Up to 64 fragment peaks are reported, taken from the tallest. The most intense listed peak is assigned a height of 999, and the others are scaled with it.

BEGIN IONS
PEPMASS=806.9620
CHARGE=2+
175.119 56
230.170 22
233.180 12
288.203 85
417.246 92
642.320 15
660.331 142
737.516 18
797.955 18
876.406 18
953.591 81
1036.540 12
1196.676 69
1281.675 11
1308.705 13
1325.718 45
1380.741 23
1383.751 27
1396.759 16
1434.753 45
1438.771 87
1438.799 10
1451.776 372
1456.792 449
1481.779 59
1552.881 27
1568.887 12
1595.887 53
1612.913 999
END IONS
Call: [+304.2071]-K[+304.2071]TDQDELR
Reliability: secure
Theoretical neutral mass: 1611.9077 Da; Mass error: +1.1 ppm; Backbone bonds with an ion: 5 of 7; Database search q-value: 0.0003; Protein: T-complex protein 1 subunit eta (CCT7, A0A9F2R149); Protein's organism: Python bivittatus; Observed mass: 1611.909 Da
Peak identities:
- y1, 175.119
- y2, 288.203
- y3, 417.246
- y5-H2O, 642.320
- y5, 660.331
- b1, 737.516
- prec-H2O^2, 797.955
- y7, 876.406
- b3, 953.591
- b5, 1196.676
- b6, 1325.718
- b7, 1438.799
- prec, 1612.913

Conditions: Organism of origin: Python bivittatus. Protease used: trypsin. The mass spectrometer used for acquisition was Q Exactive HF-X. Note that fragments of known charge are reported as if singly charged.